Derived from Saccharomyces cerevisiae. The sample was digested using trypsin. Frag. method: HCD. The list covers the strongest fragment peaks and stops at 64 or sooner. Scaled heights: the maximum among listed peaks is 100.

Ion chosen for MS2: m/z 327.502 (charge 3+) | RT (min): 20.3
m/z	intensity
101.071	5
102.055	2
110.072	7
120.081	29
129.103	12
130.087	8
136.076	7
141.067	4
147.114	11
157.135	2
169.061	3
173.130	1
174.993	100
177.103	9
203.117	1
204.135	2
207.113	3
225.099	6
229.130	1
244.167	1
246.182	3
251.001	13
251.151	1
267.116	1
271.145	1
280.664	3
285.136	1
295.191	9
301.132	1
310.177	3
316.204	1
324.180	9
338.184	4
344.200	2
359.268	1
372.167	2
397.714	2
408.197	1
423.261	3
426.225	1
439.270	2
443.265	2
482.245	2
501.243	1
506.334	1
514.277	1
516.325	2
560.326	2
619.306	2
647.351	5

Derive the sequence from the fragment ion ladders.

For the precursor at m/z 327.502 in charge state 3+, the neutral mass is 979.484 Da.

The y series goes from the C-terminus, and its starting value is water plus a proton (19.018):
y1 147.114: +128.096 = K
y2 310.177: +163.063 = Y
y3 423.261: +113.084 = L/I
y4 560.326: +137.065 = H
y5 647.351: +87.025 = S
What remains between the final y ion and the whole peptide (MH+)? 333.14 = a gap that could be F + W

Combined: [333.14 Da]SHLYK. These steps give only the mass of each gap. Leu and Ile weigh the same, so both are written L.

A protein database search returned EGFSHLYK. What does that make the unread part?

The gap of 333.14 is EGF, calculated 333.132.
Total: 979.476 Da calculated, 979.484 Da from the precursor.

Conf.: 99%
Matched peaks:
| m/z | ion |
|---|---|
| 102.055 | a1 |
| 110.072 | imm. H |
| 120.081 | imm. F |
| 129.103 | y1-H2O |
| 130.087 | y1-NH3 |
| 136.076 | imm. Y |
| 147.114 | y1 |
| 169.061 | b2-H2O |
| 280.664 | y4++ |
| 310.177 | y2 |
| 324.180 | y5++ |
| 338.184 | internal-SHL |
| 372.167 | internal-FSH |
| 397.714 | y6++ |
| 423.261 | y3 |
| 426.225 | y7++ |
| 501.243 | internal-SHLY |
| 560.326 | y4 |
| 647.351 | y5 |